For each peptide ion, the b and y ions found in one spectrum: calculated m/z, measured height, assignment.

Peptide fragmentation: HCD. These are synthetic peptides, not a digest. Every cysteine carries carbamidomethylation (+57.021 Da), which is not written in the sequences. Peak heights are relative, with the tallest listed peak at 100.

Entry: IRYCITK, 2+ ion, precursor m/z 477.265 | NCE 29
147.113 100 y1
248.160 58 y2
270.192 4 b2
297.147 24 b4^2
353.689 3 b5^2
404.213 49 b6^2
420.723 3 y6^2
521.275 5 y4
593.286 80 b4
684.339 13 y5
706.370 82 b5
807.418 69 b6

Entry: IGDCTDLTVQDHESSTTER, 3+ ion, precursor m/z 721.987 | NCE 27
171.113 4 b2
175.119 9 y1
286.140 9 b3
446.170 4 b4
473.715 4 y8^2
595.258 4 y10^2
644.792 9 y11^2
680.321 4 y6
695.316 36 y12^2
751.858 31 y13^2
809.364 42 y7
859.895 58 y15^2
939.910 33 y16^2
946.422 9 y8
997.424 31 y17^2
1025.935 100 y18^2
1061.449 11 y9
1189.508 13 y10
1389.624 4 y12

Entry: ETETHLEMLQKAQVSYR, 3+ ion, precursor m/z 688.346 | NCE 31
175.119 13 y1
231.098 7 b2
338.182 4 y2
425.214 16 y3
426.240 18 y7^2
490.270 3 y8^2
524.283 29 y4
546.812 7 y9^2
598.247 7 b5
612.332 10 y10^2
652.341 50 y5
670.829 1 b11^2
676.853 16 y11^2
706.348 9 b12^2
711.331 12 b6
723.378 100 y6
733.395 22 y12^2
801.925 22 y13^2
840.373 18 b7
851.473 43 y7
852.448 32 y14^2
916.970 18 y15^2
971.414 21 b8
979.532 18 y8
1084.498 10 b9
1212.557 10 b10

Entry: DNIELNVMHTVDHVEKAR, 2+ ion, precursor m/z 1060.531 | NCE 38
175.119 27 y1
230.077 100 b2
246.156 7 y2
343.161 37 b3
374.251 17 y3
472.204 29 b4
503.294 11 y4
585.288 8 b5
596.315 6 y10^2
602.362 8 y5
699.331 5 b6
711.370 4 y12^2
739.421 85 y6
768.391 3 y13^2
798.399 8 b7
824.933 3 y14^2
854.448 16 y7
889.454 3 y15^2
953.516 14 y8
1054.564 27 y9
1191.623 27 y10
1322.663 18 y11
1421.732 5 y12
1535.775 4 y13

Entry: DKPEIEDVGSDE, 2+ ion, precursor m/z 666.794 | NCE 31
148.060 67 y1
244.129 24 b2
263.087 100 y2
350.119 15 y3
407.141 24 y4
414.193 5 b7^2
463.727 1 b8^2
492.238 2 b9^2
506.209 11 y5
535.754 1 b10^2
583.309 18 b5
621.236 4 y6
712.351 13 b6
750.279 5 y7
827.378 34 b7
863.363 1 y8
926.447 25 b8
983.468 13 b9
1070.500 13 b10
1089.458 11 y10
1185.527 14 b11

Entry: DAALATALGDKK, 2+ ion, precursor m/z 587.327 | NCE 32
147.113 4 y1
187.071 58 b2
258.108 100 b3
275.208 20 y2
366.716 2 y7^2
371.193 18 b4
390.235 3 y3
402.235 4 y8^2
442.230 7 b5
447.256 12 y4
458.777 11 y9^2
494.295 14 y10^2
529.814 3 y11^2
543.277 2 b6
560.340 12 y5
614.314 1 b7
631.377 14 y6
732.425 36 y7
803.462 59 y8
916.546 20 y9
987.583 8 y10

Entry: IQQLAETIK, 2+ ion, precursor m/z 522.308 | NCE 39
147.113 67 y1
242.150 100 b2
260.197 38 y2
361.245 69 y3
370.208 23 b3
483.293 2 b4
490.287 45 y4
561.324 94 y5
674.408 67 y6
802.467 46 y7
930.525 10 y8

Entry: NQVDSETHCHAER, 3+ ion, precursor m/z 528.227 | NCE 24
243.109 25 b2
342.177 6 b3
405.177 1 y6^2
455.701 4 y7^2
456.196 1 b8^2
512.258 1 y4
520.222 1 y8^2
563.738 10 y9^2
621.252 56 y10^2
670.786 100 y11^2
672.288 2 y5
734.815 2 y12^2

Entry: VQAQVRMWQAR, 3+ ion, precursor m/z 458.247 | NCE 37
175.119 47 y1
228.134 15 b2
246.156 11 y2
299.171 2 b3
374.215 12 y3
424.221 7 y6^2
473.756 11 y7^2
500.263 3 b8^2
537.785 13 y8^2
560.294 22 y4
573.303 100 y9^2
637.333 57 y10^2
691.334 28 y5